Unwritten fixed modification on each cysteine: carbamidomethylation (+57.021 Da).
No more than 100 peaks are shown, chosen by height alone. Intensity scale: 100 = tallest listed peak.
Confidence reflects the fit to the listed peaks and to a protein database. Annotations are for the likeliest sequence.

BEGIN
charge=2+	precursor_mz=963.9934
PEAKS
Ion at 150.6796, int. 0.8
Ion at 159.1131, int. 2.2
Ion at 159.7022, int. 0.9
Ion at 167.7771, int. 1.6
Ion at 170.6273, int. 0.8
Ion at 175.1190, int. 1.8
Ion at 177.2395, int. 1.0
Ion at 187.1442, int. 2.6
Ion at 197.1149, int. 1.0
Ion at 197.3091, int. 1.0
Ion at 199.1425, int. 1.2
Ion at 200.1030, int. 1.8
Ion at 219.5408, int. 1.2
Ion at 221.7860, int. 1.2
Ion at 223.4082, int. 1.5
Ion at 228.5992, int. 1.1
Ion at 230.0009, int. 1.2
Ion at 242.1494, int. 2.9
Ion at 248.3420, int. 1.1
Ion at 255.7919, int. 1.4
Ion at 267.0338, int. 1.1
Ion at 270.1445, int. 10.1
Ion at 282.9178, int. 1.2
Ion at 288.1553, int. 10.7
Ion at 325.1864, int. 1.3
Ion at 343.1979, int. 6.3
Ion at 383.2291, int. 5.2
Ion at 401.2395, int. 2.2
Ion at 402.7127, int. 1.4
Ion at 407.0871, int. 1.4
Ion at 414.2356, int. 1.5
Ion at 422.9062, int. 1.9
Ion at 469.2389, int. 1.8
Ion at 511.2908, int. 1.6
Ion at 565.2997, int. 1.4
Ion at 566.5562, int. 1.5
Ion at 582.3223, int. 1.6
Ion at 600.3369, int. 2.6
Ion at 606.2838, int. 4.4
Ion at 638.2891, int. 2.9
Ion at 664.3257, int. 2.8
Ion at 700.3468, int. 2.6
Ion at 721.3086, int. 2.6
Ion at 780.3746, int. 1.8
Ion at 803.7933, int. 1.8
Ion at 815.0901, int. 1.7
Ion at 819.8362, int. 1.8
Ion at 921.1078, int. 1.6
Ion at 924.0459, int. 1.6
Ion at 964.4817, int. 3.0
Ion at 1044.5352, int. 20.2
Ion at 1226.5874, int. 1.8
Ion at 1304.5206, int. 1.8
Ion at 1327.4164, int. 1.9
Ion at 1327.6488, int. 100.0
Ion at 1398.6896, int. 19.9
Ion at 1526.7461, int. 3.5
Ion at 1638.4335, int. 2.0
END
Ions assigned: {"175.1190": "y1", "606.2838": "y5", "721.3086": "y6", "1044.5352": "y9", "1327.6488": "y12", "664.3257": "y12++", "1398.6896": "y13", "1526.7461": "y14", "288.1553": "b3", "401.2395": "b4", "600.3369": "b6", "270.1445": "b3-H2O", "383.2291": "b4-H2O", "511.2908": "b5-H2O", "582.3223": "b6-H2O", "159.1131": "a2", "200.1030": "int(QA)", "242.1494": "int(IQ)", "325.1864": "int(TIQ-H2O)", "343.1979": "int(TIQ)", "414.2356": "int(TIQA)"}
ID: SVTIQAPGEPLLDNESTR
P(correct): 90%
Calculated monoisotopic mass: 1925.9694 Da | Error: +1.5 ppm | Share of listed intensity explained: 78% | Backbone bonds with an ion: 8 of 17 | From protein: Vang-like protein 2 (Vangl2, Q91ZD4) | Residues: 43-60 | Measured neutral mass: 1925.972 Da | Order not fixed by the main ion series: S1-T3, P7-E9, P10-L12, N14-T17

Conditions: Biological source: Mus musculus. Recorded for this sample: material: RNA pull-down eluate from differentiated neuronal cell lysate; extract: desthiobiotinylated RNA affinity purification. The digesting enzyme was trypsin. The data come from Q Exactive HF. Note that fragments of known charge are reported as if singly charged.